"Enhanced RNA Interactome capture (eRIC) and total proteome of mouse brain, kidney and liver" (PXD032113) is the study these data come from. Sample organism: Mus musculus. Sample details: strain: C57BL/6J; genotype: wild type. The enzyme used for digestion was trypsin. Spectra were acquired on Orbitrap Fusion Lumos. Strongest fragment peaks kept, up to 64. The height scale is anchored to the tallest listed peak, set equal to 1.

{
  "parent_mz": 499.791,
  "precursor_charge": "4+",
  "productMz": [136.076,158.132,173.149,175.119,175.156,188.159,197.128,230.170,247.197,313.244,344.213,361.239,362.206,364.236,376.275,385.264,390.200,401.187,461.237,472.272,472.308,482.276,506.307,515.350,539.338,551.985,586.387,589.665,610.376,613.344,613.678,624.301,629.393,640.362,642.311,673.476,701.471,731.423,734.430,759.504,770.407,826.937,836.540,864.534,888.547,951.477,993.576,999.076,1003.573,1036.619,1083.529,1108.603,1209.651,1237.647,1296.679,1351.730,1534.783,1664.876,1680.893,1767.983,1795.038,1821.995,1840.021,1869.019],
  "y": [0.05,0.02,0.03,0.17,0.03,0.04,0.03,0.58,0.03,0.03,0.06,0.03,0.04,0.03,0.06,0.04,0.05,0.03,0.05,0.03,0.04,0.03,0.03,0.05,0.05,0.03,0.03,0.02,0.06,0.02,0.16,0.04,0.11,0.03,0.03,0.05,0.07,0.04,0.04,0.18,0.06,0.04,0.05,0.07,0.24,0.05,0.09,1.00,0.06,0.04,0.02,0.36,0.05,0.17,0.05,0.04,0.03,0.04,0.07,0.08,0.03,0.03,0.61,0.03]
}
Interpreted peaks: y1 +R = 175.12, y4 +INK(+229.16) = 759.50, y5 +E = 888.55, y6 +D = 1003.57, b1 +(+229.16)-N = 344.21, b2 +K(+229.16) = 701.47, b3 +Y = 864.53, b4 +E = 993.58, b5 +D = 1108.60, b6 +E = 1237.65, y2-NH3 = 515.35, y3-NH3 = 629.39, a2 = 673.48, a3 = 836.54, a6 = 1209.65, imm(Y) = 136.08, intact tag = 230.17
Leading candidate: (+229.16)-NK(+229.16)YEDEINK(+229.16)R (0.99)
Explained intensity: 41%
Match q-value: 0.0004
Order taken from the database: I7-K9